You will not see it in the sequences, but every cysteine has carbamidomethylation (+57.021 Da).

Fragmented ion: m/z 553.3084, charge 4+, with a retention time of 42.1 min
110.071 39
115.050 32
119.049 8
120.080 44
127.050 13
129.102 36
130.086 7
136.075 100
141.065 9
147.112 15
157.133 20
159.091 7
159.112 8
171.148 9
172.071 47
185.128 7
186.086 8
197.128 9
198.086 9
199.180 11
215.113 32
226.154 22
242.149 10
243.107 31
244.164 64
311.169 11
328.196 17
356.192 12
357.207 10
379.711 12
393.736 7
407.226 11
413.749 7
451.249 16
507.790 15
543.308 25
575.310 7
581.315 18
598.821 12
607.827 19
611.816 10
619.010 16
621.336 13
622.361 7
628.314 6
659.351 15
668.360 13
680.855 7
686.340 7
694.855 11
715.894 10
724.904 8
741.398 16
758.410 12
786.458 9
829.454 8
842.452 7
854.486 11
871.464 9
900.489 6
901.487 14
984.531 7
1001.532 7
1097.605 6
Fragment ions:
* 147.11 = y1 +K
* 244.16 = y2 +P
* 407.23 = y3 +Y
* 758.41 = y6 +HTL
* 379.71 = y6++
* 829.45 = y7 +A
* 900.49 = y8 +A
* 1001.53 = y9 +T
* 871.46 = y15++
* 581.32 = y15+++
* 619.01 = y16+++ +L
* 115.05 = b2 +GG
* 172.07 = b3 +G
* 243.11 = b4 +A
* 356.19 = b5 +L
* 129.10 = y1-H2O
* 130.09 = y1-NH3
* 226.15 = y2-H2O
* 215.11 = a4
* 328.20 = a5
* 157.13 = int AL-CO
* 185.13 = int AL
* 186.09 = int GGA
* 242.15 = int GAL
* 110.07 = imm H
* 136.08 = imm Y
* 159.09 = imm W
Hits: {"GGGALLGDRWILTAAHTLYPK": "50%", "GGGALLGDRWILTAAHTIYPK": "50%"}
The I/L forms fit the peaks equally well.

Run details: The sample analysed here came from Homo sapiens. MS/MS fragmentation: HCD.